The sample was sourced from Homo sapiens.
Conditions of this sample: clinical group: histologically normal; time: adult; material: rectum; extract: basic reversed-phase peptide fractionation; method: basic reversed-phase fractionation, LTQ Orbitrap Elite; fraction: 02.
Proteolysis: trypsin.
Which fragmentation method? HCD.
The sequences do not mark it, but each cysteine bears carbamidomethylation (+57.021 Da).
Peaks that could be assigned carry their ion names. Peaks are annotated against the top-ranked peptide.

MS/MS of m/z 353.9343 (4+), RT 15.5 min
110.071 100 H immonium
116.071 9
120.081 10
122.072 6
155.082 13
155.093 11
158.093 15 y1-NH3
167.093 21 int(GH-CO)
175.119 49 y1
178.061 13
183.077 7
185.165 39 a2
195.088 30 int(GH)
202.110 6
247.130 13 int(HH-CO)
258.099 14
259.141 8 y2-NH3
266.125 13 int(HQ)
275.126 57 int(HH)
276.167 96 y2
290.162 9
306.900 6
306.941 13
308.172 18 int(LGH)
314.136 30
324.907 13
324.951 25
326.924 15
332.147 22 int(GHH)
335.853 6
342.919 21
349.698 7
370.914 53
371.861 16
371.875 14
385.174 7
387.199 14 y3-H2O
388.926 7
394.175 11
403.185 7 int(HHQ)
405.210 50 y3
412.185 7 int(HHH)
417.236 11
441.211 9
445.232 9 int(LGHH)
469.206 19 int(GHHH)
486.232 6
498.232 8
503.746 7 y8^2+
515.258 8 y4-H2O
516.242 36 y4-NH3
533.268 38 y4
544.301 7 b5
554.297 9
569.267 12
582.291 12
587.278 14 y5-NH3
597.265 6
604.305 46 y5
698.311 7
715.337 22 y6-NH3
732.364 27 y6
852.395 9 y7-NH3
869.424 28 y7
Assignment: VLGHHHQAQETR
How sure: firm
Alternatives: none close
Monoisotopic mass: 1411.7069 Da; Precursor error: +0.8 ppm; Explained intensity: 66%; Protein match: ADAMTS-like protein 5 (ADAMTSL5, Q6ZMM2); Species: Homo sapiens; Measured neutral mass: 1411.708 Da; Residues whose order the peaks leave open: V1-H4